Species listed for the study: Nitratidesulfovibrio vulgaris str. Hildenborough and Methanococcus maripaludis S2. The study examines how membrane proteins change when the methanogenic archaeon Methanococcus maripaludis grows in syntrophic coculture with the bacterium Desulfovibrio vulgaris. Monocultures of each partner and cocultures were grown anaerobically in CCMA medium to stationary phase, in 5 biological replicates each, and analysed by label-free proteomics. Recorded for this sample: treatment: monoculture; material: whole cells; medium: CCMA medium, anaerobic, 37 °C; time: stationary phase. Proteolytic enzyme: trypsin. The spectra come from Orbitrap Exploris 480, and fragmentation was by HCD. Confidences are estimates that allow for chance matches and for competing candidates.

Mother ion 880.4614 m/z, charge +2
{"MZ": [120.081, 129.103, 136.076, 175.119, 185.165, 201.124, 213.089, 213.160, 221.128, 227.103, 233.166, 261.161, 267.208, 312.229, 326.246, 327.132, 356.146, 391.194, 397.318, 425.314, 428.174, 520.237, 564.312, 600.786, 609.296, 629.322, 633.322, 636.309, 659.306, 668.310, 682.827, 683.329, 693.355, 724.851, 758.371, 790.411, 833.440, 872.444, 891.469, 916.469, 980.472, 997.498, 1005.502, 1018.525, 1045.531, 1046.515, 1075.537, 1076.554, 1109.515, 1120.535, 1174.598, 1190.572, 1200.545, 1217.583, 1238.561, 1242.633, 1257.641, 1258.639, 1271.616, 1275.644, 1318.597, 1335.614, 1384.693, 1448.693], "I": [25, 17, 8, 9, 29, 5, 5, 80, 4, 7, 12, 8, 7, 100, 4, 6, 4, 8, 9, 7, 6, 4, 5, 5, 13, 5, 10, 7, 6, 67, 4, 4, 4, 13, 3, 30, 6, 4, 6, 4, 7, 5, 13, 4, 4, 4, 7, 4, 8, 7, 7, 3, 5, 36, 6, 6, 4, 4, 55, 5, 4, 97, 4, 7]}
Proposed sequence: LVVIPEEM[Oxidation]SILESER
Estimated confidence: weak, 50%
Other contenders: IVVIPEEM[Oxidation]SILESER, weak, 50%
Mass alone cannot separate the I and L versions.
Observed mass: 1758.908 Da
Fragment ions for the first candidate: 312.229 b3; 1335.614 y11; 213.160 b2; 668.310 y11 2+; 1271.616 y11-CH4SO; 185.165 a2; 724.851 y12 2+; 633.322 y5; 397.318 a4; 175.119 y1; 391.194 y3; 1109.515 y9; 636.309 y11-CH4SO 2+; 425.314 b4; 1448.693 y12; 980.472 y8; 227.103 internal-PE; 833.440 y7; 659.306 y11-H2O 2+; 1238.561 y10; 201.124 internal-SI; 520.237 y4; 356.146 internal-PEE; 916.469 y8-CH4SO; 1384.693 y12-CH4SO; 1318.597 y11-NH3